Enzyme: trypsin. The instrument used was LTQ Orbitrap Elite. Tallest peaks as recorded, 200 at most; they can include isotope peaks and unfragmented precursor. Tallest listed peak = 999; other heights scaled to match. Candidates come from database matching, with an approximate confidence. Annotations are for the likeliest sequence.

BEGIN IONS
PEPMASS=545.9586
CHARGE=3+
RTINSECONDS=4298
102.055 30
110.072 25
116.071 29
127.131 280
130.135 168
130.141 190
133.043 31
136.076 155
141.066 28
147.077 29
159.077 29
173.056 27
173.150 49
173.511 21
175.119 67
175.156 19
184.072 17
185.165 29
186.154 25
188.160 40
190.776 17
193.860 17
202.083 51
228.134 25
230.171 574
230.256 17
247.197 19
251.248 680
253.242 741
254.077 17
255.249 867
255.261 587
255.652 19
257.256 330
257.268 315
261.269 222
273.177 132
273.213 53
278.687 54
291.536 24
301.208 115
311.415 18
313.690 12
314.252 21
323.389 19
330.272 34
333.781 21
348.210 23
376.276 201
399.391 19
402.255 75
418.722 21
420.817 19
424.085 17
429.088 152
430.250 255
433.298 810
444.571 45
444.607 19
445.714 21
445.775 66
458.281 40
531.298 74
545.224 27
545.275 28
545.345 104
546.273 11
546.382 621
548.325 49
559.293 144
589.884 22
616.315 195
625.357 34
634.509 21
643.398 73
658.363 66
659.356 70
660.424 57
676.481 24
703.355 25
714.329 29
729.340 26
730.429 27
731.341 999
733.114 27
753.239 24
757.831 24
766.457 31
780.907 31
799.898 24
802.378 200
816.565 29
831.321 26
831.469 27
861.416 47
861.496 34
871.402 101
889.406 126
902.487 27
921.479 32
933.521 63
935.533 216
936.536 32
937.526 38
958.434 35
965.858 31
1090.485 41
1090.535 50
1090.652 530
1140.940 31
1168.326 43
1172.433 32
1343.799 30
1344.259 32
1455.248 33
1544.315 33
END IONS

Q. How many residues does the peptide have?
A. Residues: 12.

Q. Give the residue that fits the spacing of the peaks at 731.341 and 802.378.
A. The residue matching the gap of 71.037 is alanine (A), residue mass 71.037.

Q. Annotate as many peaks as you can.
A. y1 +K(tmt) (376.28), y2 +G (433.30), y4 +NL (660.42), b1 +(tmt)-A (301.21), b2 +E (430.25), b3 +E (559.29), b4 +G (616.32), b5 +D (731.34), b6 +A (802.38), b7 +S (889.41), b9 +SN (1090.49), y4-NH3 (643.40), y5-NH3 (730.43), b7-H2O (871.40), b8-H2O (958.43), a1 (273.21), a2 (402.26), a3 (531.30), a7 (861.42), imm(E) (102.06), whole tag (230.17), reporter ion (127.13), reporter ion (130.14), reporter ion (130.14)

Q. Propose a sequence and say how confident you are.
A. (tmt)-AEEGDASSNLGK(tmt) [secure]

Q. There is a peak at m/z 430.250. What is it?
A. m/z 430.250 is due to b2, that is, the first 2 residues (AE), charge 1+.

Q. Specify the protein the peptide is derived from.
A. Dimethylglycine dehydrogenase, mitochondrial (A0A3Q2CYX2), residues 38 to 49.

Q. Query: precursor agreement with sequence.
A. Computed m/z 545.9579, giving +1.4 ppm error.

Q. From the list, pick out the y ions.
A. y1, y2 and y4.